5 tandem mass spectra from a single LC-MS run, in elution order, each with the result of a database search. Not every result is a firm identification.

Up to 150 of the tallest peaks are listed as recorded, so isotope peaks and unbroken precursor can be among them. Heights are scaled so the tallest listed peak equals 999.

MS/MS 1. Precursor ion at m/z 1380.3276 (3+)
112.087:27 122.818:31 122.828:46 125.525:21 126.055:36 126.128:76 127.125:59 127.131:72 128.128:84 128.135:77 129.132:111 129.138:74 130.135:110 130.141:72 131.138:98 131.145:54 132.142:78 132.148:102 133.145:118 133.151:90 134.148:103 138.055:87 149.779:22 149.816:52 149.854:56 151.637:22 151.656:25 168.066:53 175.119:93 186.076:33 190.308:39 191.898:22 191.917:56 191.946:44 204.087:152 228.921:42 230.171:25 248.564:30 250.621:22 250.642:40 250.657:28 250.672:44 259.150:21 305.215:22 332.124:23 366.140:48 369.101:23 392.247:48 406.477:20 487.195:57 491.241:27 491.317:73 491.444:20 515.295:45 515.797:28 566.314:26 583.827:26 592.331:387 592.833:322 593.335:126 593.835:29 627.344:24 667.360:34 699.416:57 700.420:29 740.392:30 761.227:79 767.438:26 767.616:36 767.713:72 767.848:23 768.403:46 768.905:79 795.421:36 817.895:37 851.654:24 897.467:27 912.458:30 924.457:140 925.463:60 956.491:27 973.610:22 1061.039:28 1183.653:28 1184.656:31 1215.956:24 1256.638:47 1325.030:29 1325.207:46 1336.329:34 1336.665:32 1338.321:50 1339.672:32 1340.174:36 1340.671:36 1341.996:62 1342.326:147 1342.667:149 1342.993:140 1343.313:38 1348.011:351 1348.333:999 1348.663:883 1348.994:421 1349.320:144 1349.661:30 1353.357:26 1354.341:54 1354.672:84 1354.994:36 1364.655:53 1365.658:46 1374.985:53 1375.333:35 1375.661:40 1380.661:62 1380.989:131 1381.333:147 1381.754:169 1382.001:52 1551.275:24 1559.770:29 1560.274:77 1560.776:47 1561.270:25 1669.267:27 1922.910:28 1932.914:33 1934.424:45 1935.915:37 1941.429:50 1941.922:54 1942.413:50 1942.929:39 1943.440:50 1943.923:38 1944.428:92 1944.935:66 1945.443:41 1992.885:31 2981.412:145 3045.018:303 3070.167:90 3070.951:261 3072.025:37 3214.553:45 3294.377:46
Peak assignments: 175.12 is y1 | 699.42 is y7 | 515.30 is y10^2 | 1183.65 is y12 | 592.33 is y12^2 | 392.25 is b1 | 566.31 is b3 | 667.36 is b4 | 795.42 is b5 | 924.46 is b6 | 1364.66 is b10 | 768.40 is y16-98^2 | 1336.67 is a10 | 112.09 is immonium R-17 | 305.22 is tag ion | 126.13 is tag reporter | 127.13 is tag reporter | 127.13 is tag reporter | 128.13 is tag reporter | 128.14 is tag reporter | 129.13 is tag reporter | 129.14 is tag reporter | 130.14 is tag reporter | 130.14 is tag reporter | 131.14 is tag reporter | 131.15 is tag reporter | 132.14 is tag reporter | 132.15 is tag reporter | 133.15 is tag reporter | 133.15 is tag reporter | 134.15 is tag reporter | 515.80 is y10^2 iso1 | 592.83 is y12^2 iso1 | 593.34 is y12^2 iso2 | 593.84 is y12^2 iso3 | 700.42 is y7 iso1 | 768.91 is y16-98^2 iso1 | 925.46 is b6 iso1 | 1184.66 is y12 iso1 | 1365.66 is b10 iso1
Matches:
  (+304.21)-SSSTQEPSQQPASSGASPLSASEGPES(+79.97)PGSSRPSVAGLR, 85%
Modifications: a TMTpro tag on the N-terminus and phosphorylation on S27
Monoisotopic mass: 4137.9413 Da
Bond coverage: 10 of 38
Protein: ENH isoform 1e (Pdlim5, D9J302)
Position in protein: 329-367

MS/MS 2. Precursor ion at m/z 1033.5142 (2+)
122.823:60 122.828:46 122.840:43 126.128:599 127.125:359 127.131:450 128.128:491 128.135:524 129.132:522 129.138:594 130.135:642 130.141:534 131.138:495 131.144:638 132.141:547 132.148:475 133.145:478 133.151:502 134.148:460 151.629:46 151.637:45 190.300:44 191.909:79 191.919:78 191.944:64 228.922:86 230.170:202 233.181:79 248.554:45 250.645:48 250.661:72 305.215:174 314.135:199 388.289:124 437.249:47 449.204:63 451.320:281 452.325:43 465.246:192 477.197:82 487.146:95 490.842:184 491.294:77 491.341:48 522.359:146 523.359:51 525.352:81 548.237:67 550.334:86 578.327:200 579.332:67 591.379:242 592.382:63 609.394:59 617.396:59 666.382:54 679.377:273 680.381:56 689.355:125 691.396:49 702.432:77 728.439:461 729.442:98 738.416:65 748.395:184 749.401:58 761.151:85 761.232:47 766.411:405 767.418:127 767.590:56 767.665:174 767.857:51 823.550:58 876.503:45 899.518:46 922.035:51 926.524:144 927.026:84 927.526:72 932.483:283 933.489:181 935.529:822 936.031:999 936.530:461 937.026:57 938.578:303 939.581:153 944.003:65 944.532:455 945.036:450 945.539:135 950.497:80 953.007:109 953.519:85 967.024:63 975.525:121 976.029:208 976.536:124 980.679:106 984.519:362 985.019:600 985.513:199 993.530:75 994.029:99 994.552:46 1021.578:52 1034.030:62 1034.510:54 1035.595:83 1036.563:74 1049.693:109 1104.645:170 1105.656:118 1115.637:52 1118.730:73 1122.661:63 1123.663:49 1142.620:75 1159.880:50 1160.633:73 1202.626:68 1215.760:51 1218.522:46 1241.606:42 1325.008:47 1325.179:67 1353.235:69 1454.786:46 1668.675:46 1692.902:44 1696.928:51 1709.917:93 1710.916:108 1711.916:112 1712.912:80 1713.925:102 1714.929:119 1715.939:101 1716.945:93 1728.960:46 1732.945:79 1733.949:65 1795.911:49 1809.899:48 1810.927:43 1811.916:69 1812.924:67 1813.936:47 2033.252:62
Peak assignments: 451.32 is y1 | 522.36 is y2 | 689.36 is y3 | 1036.56 is y6 | 465.25 is b1 | 578.33 is b2 | 679.38 is b3 | 766.41 is b4 | 591.38 is y3-98 | 728.44 is y4-98 | 938.58 is y6-98 | 1202.63 is y8-98 | 748.40 is b4-18 | 932.48 is b6-98 | 1142.62 is b8-98 | 437.25 is a1 | 550.33 is a2 | 738.42 is a4 | 984.52 is prec-98^2 | 305.22 is tag ion | 126.13 is tag reporter | 127.13 is tag reporter | 127.13 is tag reporter | 128.13 is tag reporter | 128.14 is tag reporter | 129.13 is tag reporter | 129.14 is tag reporter | 130.14 is tag reporter | 130.14 is tag reporter | 131.14 is tag reporter | 131.14 is tag reporter | 132.14 is tag reporter | 132.15 is tag reporter | 133.15 is tag reporter | 133.15 is tag reporter | 134.15 is tag reporter | 452.33 is y1 iso1 | 523.36 is y2 iso1 | 579.33 is b2 iso1 | 592.38 is y3-98 iso1 | 680.38 is b3 iso1 | 729.44 is y4-98 iso1 | 749.40 is b4-18 iso1 | 767.42 is b4 iso1 | 933.49 is b6-98 iso1 | 939.58 is y6-98 iso1 | 985.02 is prec-98^2 iso1 | 985.51 is prec-98^2 iso2
Matches:
  (+304.21)-C(+57.02)LTSPS(+79.97)PIHS(+79.97)AK(+304.21), 95%
Modifications: a TMTpro tag on the N-terminus, carbamidomethylation on C1, phosphorylation on S6, phosphorylation on S10 and a TMTpro tag on K12
Monoisotopic mass: 2064.9966 Da
Bond coverage: 8 of 11
Protein: Isoform 11 of Dixin (Dixdc1, Q80Y83-11)
Position in protein: 8-19

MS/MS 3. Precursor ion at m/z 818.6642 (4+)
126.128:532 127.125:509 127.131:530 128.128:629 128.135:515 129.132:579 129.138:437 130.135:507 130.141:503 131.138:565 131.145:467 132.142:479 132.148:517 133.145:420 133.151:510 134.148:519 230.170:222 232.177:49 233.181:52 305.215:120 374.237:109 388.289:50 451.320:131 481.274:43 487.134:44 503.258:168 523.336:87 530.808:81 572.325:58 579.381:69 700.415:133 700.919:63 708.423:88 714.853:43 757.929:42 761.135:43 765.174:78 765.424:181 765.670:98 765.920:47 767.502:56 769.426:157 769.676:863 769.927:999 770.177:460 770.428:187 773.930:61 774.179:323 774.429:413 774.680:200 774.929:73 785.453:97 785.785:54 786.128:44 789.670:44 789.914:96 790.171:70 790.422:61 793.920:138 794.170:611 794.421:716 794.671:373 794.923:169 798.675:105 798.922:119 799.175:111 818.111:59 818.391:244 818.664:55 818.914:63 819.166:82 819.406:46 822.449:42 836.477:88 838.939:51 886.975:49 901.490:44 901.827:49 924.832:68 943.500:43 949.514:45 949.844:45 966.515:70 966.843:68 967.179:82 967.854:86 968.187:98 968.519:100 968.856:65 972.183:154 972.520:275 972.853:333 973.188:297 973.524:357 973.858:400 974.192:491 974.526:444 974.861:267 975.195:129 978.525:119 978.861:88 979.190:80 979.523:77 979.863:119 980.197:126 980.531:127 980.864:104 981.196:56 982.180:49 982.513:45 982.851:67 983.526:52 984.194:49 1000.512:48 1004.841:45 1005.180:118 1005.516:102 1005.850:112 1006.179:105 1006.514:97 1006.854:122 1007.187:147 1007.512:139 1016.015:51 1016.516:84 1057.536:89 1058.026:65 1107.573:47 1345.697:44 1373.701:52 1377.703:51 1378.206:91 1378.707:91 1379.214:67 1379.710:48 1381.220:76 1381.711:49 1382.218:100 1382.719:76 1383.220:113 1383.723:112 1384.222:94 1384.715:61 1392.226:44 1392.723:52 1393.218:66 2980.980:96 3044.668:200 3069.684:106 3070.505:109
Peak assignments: 451.32 is y1 | 579.38 is y2 | 708.42 is y3 | 836.48 is y4 | 700.42 is y6^2 | 757.93 is y7^2 | 822.45 is y8^2 | 886.98 is y9^2 | 1016.02 is y11^2 | 481.27 is b3^2 | 530.81 is b4^2 | 1057.54 is y12-98^2 | 572.33 is b5-98^2 | 794.17 is prec-98^4 | 818.66 is prec^4 | 305.22 is tag ion | 126.13 is tag reporter | 127.13 is tag reporter | 127.13 is tag reporter | 128.13 is tag reporter | 128.14 is tag reporter | 129.13 is tag reporter | 129.14 is tag reporter | 130.14 is tag reporter | 130.14 is tag reporter | 131.14 is tag reporter | 131.15 is tag reporter | 132.14 is tag reporter | 132.15 is tag reporter | 133.15 is tag reporter | 133.15 is tag reporter | 134.15 is tag reporter | 700.92 is y6^2 iso1 | 794.42 is prec-98^4 iso1 | 794.67 is prec-98^4 iso2 | 794.92 is prec-98^4 iso3 | 818.91 is prec^4 iso1 | 819.17 is prec^4 iso2 | 1016.52 is y11^2 iso1
Matches:
  (+304.21)-S(+79.97)GK(+304.21)VT(+79.97)EEEEDMK(+304.21)QEQK(+304.21), 99%
Modifications: a TMTpro tag on the N-terminus, phosphorylation on S1, a TMTpro tag on K3, phosphorylation on T5, a TMTpro tag on K12 and a TMTpro tag on K16
Monoisotopic mass: 3270.6238 Da
Bond coverage: 11 of 15
Protein: HIRA-interacting protein 3 (Hirip3, Q8BLH7)
Position in protein: 163-178

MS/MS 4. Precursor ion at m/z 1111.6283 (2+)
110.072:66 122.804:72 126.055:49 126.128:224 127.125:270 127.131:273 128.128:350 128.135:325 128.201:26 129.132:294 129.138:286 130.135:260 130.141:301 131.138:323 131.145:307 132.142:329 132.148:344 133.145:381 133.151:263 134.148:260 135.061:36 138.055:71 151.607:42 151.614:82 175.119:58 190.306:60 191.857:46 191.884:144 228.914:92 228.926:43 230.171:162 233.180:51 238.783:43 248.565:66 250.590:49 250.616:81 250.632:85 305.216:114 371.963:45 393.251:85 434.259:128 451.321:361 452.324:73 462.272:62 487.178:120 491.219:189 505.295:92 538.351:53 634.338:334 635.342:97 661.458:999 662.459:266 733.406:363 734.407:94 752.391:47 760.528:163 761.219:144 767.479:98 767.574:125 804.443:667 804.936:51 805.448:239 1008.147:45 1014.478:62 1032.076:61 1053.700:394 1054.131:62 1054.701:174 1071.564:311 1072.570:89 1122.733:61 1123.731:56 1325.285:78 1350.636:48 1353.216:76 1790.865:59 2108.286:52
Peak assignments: 451.32 is y1 | 661.46 is y3 | 760.53 is y4 | 1053.70 is y7 | 434.26 is b1 | 505.30 is b2 | 634.34 is b3 | 733.41 is b4 | 804.44 is b5 | 1071.56 is b8-98 | 393.25 is int. PPVV | 305.22 is tag ion | 126.13 is tag reporter | 127.13 is tag reporter | 127.13 is tag reporter | 128.13 is tag reporter | 128.14 is tag reporter | 129.13 is tag reporter | 129.14 is tag reporter | 130.14 is tag reporter | 130.14 is tag reporter | 131.14 is tag reporter | 131.15 is tag reporter | 132.14 is tag reporter | 132.15 is tag reporter | 133.15 is tag reporter | 133.15 is tag reporter | 134.15 is tag reporter | 452.32 is y1 iso1 | 635.34 is b3 iso1 | 662.46 is y3 iso1 | 734.41 is b4 iso1 | 805.45 is b5 iso1 | 1054.70 is y7 iso1 | 1072.57 is b8-98 iso1
Matches:
  (+304.21)-EAEVAPTS(+79.97)PPVVPLK(+304.21), 95%
Modifications: a TMTpro tag on the N-terminus, phosphorylation on S8 and a TMTpro tag on K15
Monoisotopic mass: 2221.2256 Da
Bond coverage: 9 of 14
Protein: KAT8 regulatory NSL complex subunit 1 (Kansl1, Q80TG1)
Position in protein: 1006-1020

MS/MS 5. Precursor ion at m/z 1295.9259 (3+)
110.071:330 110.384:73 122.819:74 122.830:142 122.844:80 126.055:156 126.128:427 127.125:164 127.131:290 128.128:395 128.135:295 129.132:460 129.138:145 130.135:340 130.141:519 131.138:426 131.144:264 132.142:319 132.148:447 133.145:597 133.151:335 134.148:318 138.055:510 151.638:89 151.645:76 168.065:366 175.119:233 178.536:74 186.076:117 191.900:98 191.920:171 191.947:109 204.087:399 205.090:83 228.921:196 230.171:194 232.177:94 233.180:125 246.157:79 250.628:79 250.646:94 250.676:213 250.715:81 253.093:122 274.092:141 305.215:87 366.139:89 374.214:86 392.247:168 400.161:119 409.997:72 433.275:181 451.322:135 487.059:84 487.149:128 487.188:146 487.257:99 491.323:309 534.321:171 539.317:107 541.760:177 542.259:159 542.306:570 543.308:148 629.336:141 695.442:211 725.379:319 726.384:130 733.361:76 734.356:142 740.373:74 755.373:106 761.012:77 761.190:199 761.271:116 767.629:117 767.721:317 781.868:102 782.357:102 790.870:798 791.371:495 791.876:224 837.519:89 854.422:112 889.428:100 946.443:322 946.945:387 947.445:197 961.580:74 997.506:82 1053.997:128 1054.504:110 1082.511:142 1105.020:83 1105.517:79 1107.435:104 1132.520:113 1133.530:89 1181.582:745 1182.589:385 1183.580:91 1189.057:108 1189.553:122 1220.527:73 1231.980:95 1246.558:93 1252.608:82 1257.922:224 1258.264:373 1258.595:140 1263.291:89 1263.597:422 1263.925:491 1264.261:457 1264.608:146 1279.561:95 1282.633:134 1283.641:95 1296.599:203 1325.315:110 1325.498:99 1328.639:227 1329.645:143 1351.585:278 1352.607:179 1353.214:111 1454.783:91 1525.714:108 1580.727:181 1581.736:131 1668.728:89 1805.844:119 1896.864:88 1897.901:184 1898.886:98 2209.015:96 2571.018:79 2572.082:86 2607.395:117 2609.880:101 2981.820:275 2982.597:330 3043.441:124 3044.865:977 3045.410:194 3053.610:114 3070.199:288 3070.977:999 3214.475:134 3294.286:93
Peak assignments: 175.12 is y1 | 246.16 is y2 | 374.21 is y3 | 542.31 is y5 | 629.34 is y6 | 1279.56 is y12 | 392.25 is b1 | 539.32 is b2 | 725.38 is b4 | 854.42 is b5 | 1082.51 is b7 | 1181.58 is b8 | 1328.64 is b9 | 733.36 is b10^2 | 1580.73 is b11 | 790.87 is b11^2 | 946.44 is b14^2 | 1189.06 is b18^2 | 1352.61 is b21^2 | 740.37 is y7-18 | 997.51 is y10-98 | 1282.63 is y13-98 | 1525.71 is y15-98 | 1896.86 is y18-98 | 781.87 is b11-18^2 | 782.36 is b11-17^2 | 400.16 is int. FHD | 110.07 is immonium H | 305.22 is tag ion | 126.13 is tag reporter | 127.13 is tag reporter | 127.13 is tag reporter | 128.13 is tag reporter | 128.14 is tag reporter | 129.13 is tag reporter | 129.14 is tag reporter | 130.14 is tag reporter | 130.14 is tag reporter | 131.14 is tag reporter | 131.14 is tag reporter | 132.14 is tag reporter | 132.15 is tag reporter | 133.15 is tag reporter | 133.15 is tag reporter | 134.15 is tag reporter | 543.31 is y5 iso1 | 726.38 is b4 iso1 | 791.37 is b11^2 iso1 | 791.88 is b11^2 iso2 | 946.95 is b14^2 iso1 | 947.45 is b14^2 iso2 | 1182.59 is b8 iso1 | 1189.55 is b18^2 iso1 | 1283.64 is y13-98 iso1 | 1329.65 is b9 iso1 | 1581.74 is b11 iso1
Matches:
  (+304.21)-SFADENNVFHDPVDGWQNETPSGS(+79.97)LESPAQAR, 70%
  (+304.21)-SFADENNVFHDPVDGWQNETPSGSLES(+79.97)PAQAR, 15%
  (+304.21)-SFADENNVFHDPVDGWQNETPS(+79.97)GSLESPAQAR, 10%
The site of the modification is ambiguous.

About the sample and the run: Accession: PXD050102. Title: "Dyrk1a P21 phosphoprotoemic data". Sample origin: Mus musculus. The study characterises knock-in mice carrying a human autism-linked Dyrk1a frameshift mutation (I48K) and tests whether early chronic lithium treatment rescues their phenotypes. Whole-brain phospho-proteomes were compared between wild-type and mutant mice, vehicle- or lithium-treated, at postnatal day 21. Only two fraction runs are deposited, so each run likely holds several conditions. Sample details: material: whole brain; time: postnatal day 21; extract: phosphopeptide immunoaffinity enrichment. Protein digestion was performed with trypsin. The fragmentation method was HCD, and the measurements were made on Orbitrap Fusion.